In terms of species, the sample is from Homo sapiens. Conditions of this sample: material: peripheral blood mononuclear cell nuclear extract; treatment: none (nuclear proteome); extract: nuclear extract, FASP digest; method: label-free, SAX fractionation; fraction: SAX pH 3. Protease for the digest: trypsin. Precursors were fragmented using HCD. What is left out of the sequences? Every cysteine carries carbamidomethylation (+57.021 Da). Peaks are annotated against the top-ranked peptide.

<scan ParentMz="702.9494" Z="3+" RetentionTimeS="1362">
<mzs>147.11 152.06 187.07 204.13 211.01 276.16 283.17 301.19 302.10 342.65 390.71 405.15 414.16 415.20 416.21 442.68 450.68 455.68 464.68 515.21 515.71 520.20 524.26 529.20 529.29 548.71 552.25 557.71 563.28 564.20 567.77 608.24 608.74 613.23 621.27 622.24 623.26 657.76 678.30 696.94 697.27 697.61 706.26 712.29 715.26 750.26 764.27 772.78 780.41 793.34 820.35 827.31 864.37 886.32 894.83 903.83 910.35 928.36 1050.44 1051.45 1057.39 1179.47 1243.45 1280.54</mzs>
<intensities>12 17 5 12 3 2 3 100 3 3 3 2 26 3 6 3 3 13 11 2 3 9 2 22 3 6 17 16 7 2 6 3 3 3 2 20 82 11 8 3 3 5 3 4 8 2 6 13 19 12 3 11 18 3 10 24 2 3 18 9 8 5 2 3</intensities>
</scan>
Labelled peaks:
147.11  y_1
187.07  EG internal
204.13  y_2
283.17  y_3-H2O
301.19  y_3
302.10  ADD internal
405.15  b_6-H2O++
414.16  b_6++
415.20  b_3
416.21  y_4
455.68  b_7-H2O++
464.68  b_7++
520.20  b_8-H2O++
524.26  a_4
529.20  b_8++
548.71  b_9-H2O++
552.25  b_4
557.71  b_9++
563.28  y_5
613.23  b_10-H2O++
622.24  b_10++
657.76  b_11++
678.30  y_6
696.94  precursor-H2O+++
697.27  precursor-NH3+++
706.26  b_12-H2O++
715.26  b_12++
772.78  b_13++
793.34  y_7
827.31  b_6
864.37  y_8
903.83  b_15++
910.35  b_7-H2O
928.36  b_7
1050.44  y_10
1057.39  b_8
1179.47  y_11
1243.45  b_10
Best match: EREHCDTEGEADDFDPGK
Conf.: 98%
PTMs: only the fixed ones
Molecular formula: C84H123N25O37S
Calculated mass: 2105.8232 Da
Precursor error: +1.5 ppm
Matched intensity: 69%
Cleavages seen: 14 of 17
Neutral mass: 2105.826 Da